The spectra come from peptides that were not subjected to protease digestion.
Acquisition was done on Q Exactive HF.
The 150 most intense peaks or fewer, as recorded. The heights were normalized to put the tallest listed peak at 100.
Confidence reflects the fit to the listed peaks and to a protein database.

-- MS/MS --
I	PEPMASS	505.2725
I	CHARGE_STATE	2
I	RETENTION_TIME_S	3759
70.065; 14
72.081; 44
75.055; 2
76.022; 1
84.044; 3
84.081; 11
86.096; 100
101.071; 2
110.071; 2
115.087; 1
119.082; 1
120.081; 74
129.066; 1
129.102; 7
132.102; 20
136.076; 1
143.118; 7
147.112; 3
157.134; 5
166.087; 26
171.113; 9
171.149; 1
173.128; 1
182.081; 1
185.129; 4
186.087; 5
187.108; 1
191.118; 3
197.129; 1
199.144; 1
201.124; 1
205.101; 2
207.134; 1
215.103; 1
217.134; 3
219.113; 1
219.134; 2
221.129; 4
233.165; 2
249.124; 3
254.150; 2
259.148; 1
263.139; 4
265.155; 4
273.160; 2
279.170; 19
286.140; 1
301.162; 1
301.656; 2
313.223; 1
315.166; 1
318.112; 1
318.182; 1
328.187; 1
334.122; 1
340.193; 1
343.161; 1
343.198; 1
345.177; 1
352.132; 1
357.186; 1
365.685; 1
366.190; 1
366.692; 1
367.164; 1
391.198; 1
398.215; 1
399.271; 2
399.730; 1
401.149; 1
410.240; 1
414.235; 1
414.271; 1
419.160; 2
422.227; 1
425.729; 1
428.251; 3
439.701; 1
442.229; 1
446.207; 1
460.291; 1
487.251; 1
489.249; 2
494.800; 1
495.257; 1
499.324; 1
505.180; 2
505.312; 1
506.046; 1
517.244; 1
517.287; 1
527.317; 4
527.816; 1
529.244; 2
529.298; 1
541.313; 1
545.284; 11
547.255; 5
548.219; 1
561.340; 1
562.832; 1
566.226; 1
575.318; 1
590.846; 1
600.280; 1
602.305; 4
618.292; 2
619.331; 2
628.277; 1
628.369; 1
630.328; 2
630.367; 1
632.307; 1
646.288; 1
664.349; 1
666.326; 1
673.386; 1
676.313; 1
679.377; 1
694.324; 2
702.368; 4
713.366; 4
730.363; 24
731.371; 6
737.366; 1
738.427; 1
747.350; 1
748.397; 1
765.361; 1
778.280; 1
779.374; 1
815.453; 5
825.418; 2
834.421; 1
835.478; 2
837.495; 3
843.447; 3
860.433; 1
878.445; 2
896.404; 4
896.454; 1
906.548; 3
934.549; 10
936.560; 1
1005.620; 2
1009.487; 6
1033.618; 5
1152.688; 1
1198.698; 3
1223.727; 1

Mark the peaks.
- 132.102: y1
- 279.170: y2
- 825.418: y7
- 896.454: y8
- 185.129: b2
- 313.223: b3
- 428.251: b4
- 527.317: b5
- 630.328: b6
- 366.190: b7^2+
- 878.445: b8
- 410.240: b4-H2O
- 713.366: b7-H2O
- 357.186: b7-H2O^2+
- 860.433: b8-H2O
- 157.134: a2
- 499.324: a5
- 187.108: DV-CO internal
- 215.103: DV internal
- 221.129: TF-CO internal
- 249.124: TF internal
- 315.166: AKD internal
- 318.112: DVC internal
- 334.122: CTF-H2O internal
- 343.198: KDV internal
- 352.132: CTF internal
- 414.235: AKDV internal
- 419.160: DVCT internal
- 446.207: KDVC internal
- 72.081: imm. V
- 84.081: imm. K-NH3
- 86.096: imm. L/I
- 120.081: imm. F
- 366.692: b7^2+ isotope

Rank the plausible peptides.
1. IAKDVCTFL (confidence 99%)

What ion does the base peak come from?
Peak at m/z 86.096, assigned imm. L/I: the immonium ion of leucine or isoleucine.

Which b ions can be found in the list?
b2, b3, b4, b5, b6, b7 and b8.

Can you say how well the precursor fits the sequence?
Error -0.9 ppm vs. calculated m/z 505.2730.

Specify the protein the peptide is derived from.
Cytochrome c1, heme protein, mitochondrial (CYC1, P08574, Homo sapiens), residues 266 to 274.